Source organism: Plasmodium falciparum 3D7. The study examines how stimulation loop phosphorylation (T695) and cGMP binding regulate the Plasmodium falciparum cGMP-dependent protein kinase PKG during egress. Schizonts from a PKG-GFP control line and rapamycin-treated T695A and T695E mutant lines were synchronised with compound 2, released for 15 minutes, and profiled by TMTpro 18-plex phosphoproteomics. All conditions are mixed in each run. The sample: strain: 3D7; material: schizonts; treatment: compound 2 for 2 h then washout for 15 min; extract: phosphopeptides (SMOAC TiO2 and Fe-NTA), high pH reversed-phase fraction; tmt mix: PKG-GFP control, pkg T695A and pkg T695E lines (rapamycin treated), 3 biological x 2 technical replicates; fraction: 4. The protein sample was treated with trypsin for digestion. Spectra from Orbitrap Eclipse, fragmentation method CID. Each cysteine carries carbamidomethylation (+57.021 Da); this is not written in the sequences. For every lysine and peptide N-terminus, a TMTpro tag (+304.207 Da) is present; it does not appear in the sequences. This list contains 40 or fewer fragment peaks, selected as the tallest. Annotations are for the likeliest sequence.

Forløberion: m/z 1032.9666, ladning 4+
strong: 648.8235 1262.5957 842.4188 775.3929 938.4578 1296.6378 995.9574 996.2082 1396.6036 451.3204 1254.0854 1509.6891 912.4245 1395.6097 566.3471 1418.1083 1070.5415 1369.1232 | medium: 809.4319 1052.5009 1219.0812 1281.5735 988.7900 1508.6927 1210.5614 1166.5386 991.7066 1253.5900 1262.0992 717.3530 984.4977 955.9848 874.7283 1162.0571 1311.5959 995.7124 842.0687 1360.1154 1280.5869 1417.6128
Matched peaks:
| m/z | ion |
|---|---|
| 451.32 | y1 |
| 566.35 | y2 |
| 648.82 | y8++ |
| 717.35 | y9++ |
| 775.39 | b4 |
| 809.43 | y4 |
| 842.42 | y11++ |
| 938.46 | b5 |
| 955.98 | y13++ |
| 1052.50 | b6 |
| 1070.54 | y6 |
| 1166.54 | b7 |
| 1210.56 | y17++ |
| 1262.10 | y19-H3PO4++ |
| 1280.59 | b8 |
| 1296.64 | y8 |
| 1395.61 | b9 |
| 1396.60 | b9 iso1 |
| 1508.69 | b10 |
| 1509.69 | b10 iso1 |
Sequence: YGSYYNNNDISNS[Phospho]NNNNIHLHPEFNNEDK (confidence 70%); else YGSYYNNNDIS[Phospho]NSNNNNIHLHPEFNNEDK (confidence 30%)
Same sequence; the site is what is uncertain.
Precursor neutral mass: 4127.837 Da